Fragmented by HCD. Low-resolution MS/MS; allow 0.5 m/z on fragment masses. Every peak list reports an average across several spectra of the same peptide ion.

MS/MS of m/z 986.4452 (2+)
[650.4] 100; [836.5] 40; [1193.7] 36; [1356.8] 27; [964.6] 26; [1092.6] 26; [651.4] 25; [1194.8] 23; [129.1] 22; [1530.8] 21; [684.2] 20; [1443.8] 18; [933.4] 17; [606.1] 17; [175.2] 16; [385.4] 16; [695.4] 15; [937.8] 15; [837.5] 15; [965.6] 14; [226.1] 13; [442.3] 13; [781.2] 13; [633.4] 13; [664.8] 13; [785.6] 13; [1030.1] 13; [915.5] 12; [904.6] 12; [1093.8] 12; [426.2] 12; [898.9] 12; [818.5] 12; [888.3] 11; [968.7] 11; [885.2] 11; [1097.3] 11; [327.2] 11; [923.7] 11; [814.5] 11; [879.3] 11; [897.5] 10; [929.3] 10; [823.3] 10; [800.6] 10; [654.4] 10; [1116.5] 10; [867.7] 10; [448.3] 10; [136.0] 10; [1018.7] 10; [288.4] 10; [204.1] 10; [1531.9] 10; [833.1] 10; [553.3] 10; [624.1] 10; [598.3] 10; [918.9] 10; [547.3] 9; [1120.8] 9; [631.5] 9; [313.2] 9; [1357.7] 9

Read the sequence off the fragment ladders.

The neutral mass of the precursor (m/z 986.4452, 2+) is 1970.876 Da.

From a start of water plus a proton (19.018), the y ions read from the C-terminal end:
y1 175.2: +156.2 = R
y? 553.3: +378.1 = residues not identified by this step
y? 650.4: +97.1 = P
y? 836.5: +186.1 = W
y? 964.6: +128.1 = K/Q
y? 1092.6: +128.0 = K/Q
y? 1193.7: +101.1 = T
y? 1356.8: +163.1 = Y
y? 1443.8: +87.0 = S
y? 1530.8: +87.0 = S
MH+ minus the last y ion: 441.1 = residues not identified by this step

Here is the b series, read from the N-terminus and starting from a proton (1.007):
b? 226.1: +225.1 = a gap, perhaps K/Q + P
b? 327.2: +101.1 = T
b? 442.3: +115.1 = D

Reading, N- to C-terminus: [225.1]TDSSYT(K/Q)(K/Q)WP[378.1]R (unresolved stretches are given as masses).

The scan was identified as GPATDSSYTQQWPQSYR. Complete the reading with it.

225.1 Da is GPA, whose residues add up to 225.111.
378.1 Da is QSY, whose residues add up to 378.154.
Its calculated mass is 1970.876 Da, and the precursor gives 1970.876.

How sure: almost certain
Annotation: 175.2: y1, 553.3: y4, 650.4: y5, 836.5: y6, 964.6: y7, 1092.6: y8, 1193.7: y9, 1356.8: y10, 1443.8: y11, 1530.8: y12, 226.1: b3, 327.2: b4, 442.3: b5, 633.4: y5-NH3, 818.5: y6-H2O, 598.3: b7-H2O, 651.4: y5 M+1, 837.5: y6 M+1, 965.6: y7 M+1, 1093.8: y8 M+1, 1194.8: y9 M+1, 1357.7: y10 M+1, 1531.9: y12 M+1